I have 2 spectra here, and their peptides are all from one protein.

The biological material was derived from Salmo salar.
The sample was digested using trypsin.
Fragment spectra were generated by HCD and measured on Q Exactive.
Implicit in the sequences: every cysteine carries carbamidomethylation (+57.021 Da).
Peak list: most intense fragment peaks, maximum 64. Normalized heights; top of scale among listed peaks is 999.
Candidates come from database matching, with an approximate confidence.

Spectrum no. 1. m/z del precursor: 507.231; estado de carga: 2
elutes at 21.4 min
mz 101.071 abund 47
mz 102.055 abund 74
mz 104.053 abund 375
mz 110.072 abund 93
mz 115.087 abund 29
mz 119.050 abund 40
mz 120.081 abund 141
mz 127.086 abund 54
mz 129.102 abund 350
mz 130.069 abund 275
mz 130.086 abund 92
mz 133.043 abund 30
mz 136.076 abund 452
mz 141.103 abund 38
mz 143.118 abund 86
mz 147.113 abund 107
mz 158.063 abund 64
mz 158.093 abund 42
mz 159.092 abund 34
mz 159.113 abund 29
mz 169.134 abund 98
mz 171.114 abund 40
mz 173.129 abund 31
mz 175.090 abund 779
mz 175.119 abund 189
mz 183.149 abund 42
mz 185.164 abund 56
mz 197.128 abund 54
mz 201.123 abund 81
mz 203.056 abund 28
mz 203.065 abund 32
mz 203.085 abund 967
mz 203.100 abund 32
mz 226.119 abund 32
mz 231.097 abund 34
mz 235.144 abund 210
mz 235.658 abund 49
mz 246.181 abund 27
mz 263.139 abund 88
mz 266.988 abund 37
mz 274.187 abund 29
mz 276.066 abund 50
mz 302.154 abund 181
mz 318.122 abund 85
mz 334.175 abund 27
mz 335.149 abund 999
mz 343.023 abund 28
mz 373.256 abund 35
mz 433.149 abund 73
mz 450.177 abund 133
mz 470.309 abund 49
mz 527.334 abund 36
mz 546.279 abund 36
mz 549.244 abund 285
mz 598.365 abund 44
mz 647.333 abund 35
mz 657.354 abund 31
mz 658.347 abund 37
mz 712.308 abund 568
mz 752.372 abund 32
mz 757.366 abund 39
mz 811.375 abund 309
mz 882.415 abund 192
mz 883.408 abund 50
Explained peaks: 175.12 (y1), 335.15 (y2), 450.18 (y3), 549.24 (y4), 712.31 (y5), 811.38 (y6), 882.42 (y7), 203.09 (b2), 302.15 (b3), 158.09 (y1-NH3), 318.12 (y2-NH3), 433.15 (y3-NH3), 546.28 (b5-H2O), 175.09 (a2), 143.12 (int AV-CO), 171.11 (int AV), 235.14 (int VY-CO), 263.14 (int VY), 276.07 (int DC), 334.18 (int AVY), 104.05 (immonium M), 133.04 (immonium C(cam)), 136.08 (immonium Y)
Possible identities:
1. MAVYVDCR - very high

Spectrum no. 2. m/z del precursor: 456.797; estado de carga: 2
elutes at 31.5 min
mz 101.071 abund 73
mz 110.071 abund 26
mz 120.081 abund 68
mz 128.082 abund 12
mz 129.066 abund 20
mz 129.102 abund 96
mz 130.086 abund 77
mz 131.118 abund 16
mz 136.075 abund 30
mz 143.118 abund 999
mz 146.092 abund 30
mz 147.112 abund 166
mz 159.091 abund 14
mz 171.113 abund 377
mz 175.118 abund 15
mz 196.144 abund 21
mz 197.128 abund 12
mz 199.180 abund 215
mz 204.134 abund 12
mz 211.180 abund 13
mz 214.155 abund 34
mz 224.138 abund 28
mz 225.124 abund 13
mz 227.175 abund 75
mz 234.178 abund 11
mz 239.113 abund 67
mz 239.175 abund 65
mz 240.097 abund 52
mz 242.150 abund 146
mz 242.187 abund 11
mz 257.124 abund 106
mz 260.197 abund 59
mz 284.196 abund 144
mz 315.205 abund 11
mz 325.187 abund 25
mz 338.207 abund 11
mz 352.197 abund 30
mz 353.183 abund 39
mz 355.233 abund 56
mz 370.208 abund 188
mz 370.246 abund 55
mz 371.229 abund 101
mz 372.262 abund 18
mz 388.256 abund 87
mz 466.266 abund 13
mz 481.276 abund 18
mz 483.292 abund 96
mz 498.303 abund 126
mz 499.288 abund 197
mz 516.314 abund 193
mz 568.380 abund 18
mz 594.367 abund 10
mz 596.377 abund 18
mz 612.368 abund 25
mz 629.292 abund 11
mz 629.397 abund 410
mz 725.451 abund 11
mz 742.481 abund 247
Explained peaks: 147.11 (y1), 260.20 (y2), 388.26 (y3), 516.31 (y4), 629.40 (y5), 315.21 (y5^2+), 742.48 (y6), 171.11 (b2), 284.20 (b3), 129.10 (y1-H2O), 130.09 (y1-NH3), 242.19 (y2-H2O), 370.25 (y3-H2O), 371.23 (y3-NH3), 498.30 (y4-H2O), 499.29 (y4-NH3), 612.37 (y5-NH3), 725.45 (y6-NH3), 143.12 (a2), 199.18 (int LL-CO), 214.16 (int LQ-CO), 227.18 (int LL), 242.15 (int LQ), 257.12 (int QQ), 355.23 (int LLQ), 370.21 (int LQQ), 483.29 (int LLQQ), 101.07 (immonium Q)
Possible identities:
1. GLLLQQIK - very high

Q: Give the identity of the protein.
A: Thrombospondin-4a (thbs4a, A0A1S3PF42).

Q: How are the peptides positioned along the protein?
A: MAVYVDCR (136-143), GLLLQQIK (235-242).

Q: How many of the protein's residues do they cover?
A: 2% (16 of 946 residues).